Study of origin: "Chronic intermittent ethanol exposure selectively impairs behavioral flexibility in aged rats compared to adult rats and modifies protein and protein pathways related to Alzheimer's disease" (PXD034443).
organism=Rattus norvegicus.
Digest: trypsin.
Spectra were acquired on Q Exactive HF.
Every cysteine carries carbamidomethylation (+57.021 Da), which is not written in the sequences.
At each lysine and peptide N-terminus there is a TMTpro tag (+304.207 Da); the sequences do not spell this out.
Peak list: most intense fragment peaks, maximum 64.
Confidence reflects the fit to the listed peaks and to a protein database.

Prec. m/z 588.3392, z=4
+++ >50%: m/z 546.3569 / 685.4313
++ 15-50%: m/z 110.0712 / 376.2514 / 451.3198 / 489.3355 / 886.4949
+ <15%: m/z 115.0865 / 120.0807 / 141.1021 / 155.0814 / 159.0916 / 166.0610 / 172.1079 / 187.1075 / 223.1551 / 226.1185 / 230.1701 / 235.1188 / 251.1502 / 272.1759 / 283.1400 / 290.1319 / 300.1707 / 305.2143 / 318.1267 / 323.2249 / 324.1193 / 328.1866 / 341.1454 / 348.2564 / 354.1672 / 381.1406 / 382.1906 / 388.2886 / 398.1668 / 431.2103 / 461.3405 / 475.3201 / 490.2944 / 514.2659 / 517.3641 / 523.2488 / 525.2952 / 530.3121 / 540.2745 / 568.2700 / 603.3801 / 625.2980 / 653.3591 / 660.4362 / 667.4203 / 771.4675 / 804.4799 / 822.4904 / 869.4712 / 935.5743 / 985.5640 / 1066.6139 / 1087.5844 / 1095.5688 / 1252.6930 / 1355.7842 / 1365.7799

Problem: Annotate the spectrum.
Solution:
451.3198	y1
685.4313	y3
822.4904	y4
935.5743	y5
1066.6139	y6
1252.6930	y7
1365.7799	y8
376.2514	b1
489.3355	b2
546.3569	b3
771.4675	b5
886.4949	b6
985.5640	b7
667.4203	y3-H2O
804.4799	y4-H2O
525.2952	y6-NH3++
869.4712	b6-NH3
348.2564	a1
461.3405	a2
155.0814	internal GP
223.1551	internal LH-CO
226.1185	internal PQ
235.1188	internal HP
251.1502	internal LH
272.1759	internal LW-CO
283.1400	internal GPQ
290.1319	internal WM-CO
300.1707	internal LW
318.1267	internal WM
328.1866	internal DVL
341.1454	internal PQD
382.1906	internal MLH
398.1668	internal GPQD
431.2103	internal LWM
514.2659	internal DVLW
568.2700	internal WMLH
110.0712	imm. H
159.0916	imm. W
305.2143	cleaved tag

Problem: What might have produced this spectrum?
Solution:
1. ALGPQDVLWMLHPHK [99%]

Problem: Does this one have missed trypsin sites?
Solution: No site was missed.

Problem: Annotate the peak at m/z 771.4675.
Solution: Ion b5 is the peak at m/z 771.4675: the first 5 residues (ALGPQ), charge 1+.